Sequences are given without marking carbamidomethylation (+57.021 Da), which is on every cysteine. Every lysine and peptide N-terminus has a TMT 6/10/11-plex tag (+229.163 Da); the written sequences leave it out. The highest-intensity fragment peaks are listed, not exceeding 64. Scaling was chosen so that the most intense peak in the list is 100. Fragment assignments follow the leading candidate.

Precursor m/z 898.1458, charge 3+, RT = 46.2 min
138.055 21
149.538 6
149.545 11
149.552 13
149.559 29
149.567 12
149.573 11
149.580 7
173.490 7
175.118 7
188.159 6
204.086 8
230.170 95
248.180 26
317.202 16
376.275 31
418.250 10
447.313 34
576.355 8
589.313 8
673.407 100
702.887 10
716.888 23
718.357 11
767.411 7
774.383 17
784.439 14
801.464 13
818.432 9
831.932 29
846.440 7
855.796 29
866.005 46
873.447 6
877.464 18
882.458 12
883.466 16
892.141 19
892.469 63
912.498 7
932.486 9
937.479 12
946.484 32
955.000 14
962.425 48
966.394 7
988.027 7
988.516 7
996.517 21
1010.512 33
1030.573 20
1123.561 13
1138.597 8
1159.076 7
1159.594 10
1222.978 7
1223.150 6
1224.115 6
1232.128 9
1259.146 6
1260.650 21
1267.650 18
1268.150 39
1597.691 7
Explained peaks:
376.275: y1 +K
447.313: y2 +A
576.355: y3 +E
673.407: y4 +P
801.464: y5 +Q
1030.573: y7 +TQ
866.005: y11++
317.202: b1 +S
418.250: b2 +T
589.313: b4 +GN
718.357: b5 +E
962.425: b7 +ED
716.888: b9++ +LK
767.411: b10++ +T
831.932: b11++ +E
882.458: b12++ +T
946.484: b13++ +Q
1010.512: b14++ +Q
1123.561: b16++ +PE
1159.076: b17++ +A
784.439: y5-NH3
912.498: y6-NH3
873.447: b12-H2O++
937.479: b13-H2O++
892.141: precursor-H2O+++
892.469: precursor-NH3+++
230.170: intact tag
Proposed peptide: STGNEEDLKTETQQPEAK (prob. 99%)
Elemental formula: C105[13C]12H193N26[15N]3O42
Monoisotopic mass: 2691.4172 Da
Error: -0.6 ppm
Intensity explained: 60%
Bonds covered: 14 of 17
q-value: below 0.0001
Organism: Sus scrofa
Observed mass: 2691.416 Da
Order taken from the database: G3-N4, E6-D7, L8-K9

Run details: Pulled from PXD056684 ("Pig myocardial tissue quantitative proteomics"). Sample source (organism): Sus scrofa domesticus. Recorded for this sample: strain: Large White; material: myocardial tissue. Digest: trypsin. Mass spectrometer Orbitrap Fusion, fragmentation HCD.